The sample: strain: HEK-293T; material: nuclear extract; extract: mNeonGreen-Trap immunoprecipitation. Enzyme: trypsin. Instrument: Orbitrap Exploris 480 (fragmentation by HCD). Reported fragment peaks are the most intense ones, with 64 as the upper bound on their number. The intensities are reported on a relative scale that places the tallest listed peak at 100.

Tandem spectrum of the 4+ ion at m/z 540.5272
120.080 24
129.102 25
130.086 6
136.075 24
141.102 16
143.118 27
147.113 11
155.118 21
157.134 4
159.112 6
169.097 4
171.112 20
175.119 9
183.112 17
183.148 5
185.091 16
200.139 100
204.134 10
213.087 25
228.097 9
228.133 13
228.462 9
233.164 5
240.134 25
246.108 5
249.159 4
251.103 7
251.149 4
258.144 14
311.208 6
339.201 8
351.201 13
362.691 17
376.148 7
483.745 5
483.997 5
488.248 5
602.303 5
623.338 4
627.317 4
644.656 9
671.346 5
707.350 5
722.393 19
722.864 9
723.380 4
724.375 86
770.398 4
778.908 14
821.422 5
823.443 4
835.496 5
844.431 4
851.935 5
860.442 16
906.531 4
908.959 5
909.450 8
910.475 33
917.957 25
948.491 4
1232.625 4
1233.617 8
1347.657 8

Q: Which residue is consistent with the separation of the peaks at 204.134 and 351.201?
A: The spacing comes out at 147.067. That corresponds to phenylalanine (F), residue mass 147.068.

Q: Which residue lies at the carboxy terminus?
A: Lysine, i.e. K.

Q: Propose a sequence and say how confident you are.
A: NIPDYLNDRTILENHFGK, high

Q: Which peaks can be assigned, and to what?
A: 120.080 (immonium F) | 129.102 (y1-H2O) | 130.086 (y1-NH3) | 136.075 (immonium Y) | 147.113 (y1) | 200.139 (a2) | 204.134 (y2) | 228.133 (b2) | 351.201 (y3) | 376.148 (PDY internal) | 483.745 (y16^4) | 483.997 (y16^4+i) | 602.303 (y5) | 644.656 (y16^3) | 770.398 (b13-H2O^2) | 778.908 (y13^2) | 844.431 (y7) | 851.935 (y14-NH3^2) | 860.442 (y14^2) | 909.450 (y15-NH3^2) | 917.957 (y15^2)
Probably mixed in: AVSVPASFFR/2 at m/z 540.80, with 171.112 (b2) | 175.119 (y1) | 258.144 (b3) | 724.375 (y6) | 823.443 (y7) | 910.475 (y8)